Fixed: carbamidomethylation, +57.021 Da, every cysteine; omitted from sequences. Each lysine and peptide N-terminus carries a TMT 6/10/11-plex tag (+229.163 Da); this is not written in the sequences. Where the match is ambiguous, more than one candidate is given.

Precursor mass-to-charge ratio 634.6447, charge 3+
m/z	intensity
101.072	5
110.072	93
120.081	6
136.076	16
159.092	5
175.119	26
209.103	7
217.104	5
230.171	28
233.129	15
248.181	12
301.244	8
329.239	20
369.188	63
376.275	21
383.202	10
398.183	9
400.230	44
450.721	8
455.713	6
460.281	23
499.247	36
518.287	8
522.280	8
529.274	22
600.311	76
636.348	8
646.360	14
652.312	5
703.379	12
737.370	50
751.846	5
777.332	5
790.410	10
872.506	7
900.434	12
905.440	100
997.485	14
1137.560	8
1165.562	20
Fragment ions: 101.07 imm. Q, 110.07 imm. H, 136.08 imm. Y, 159.09 imm. W, 175.12 y_1, 209.10 int. HA, 230.17 cleaved tag, 301.24 a_1, 329.24 b_1, 369.19 y_6^2, 383.20 y_3-17, 398.18 int. PYH, 400.23 y_3, 450.72 y_7^2, 460.28 b_2, 499.25 y_8^2, 529.27 y_4, 600.31 y_5, 646.36 b_3, 703.38 b_4, 737.37 y_6, 751.85 b_11^2, 790.41 b_5, 900.43 y_7, 905.44 b_6, 997.49 y_8, 1137.56 a_8, 1165.56 b_8
Peptide: VMWGSDPYHAEPQR 0.99
Elemental formula: C82[13C]4H125N22[15N]O24S
Share of listed intensity explained: 88%
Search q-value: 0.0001
Residues the ladder does not order: P12-Q13

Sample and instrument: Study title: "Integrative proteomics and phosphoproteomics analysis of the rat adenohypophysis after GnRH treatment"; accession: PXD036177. The material is from Rattus norvegicus. Recorded for this sample: material: adenohypophysis; multiplexed conditions: negative control and GnRH (gonadorelin) treated. Proteins were subjected to digestion with trypsin. Spectra were recorded on Q Exactive HF using HCD fragmentation.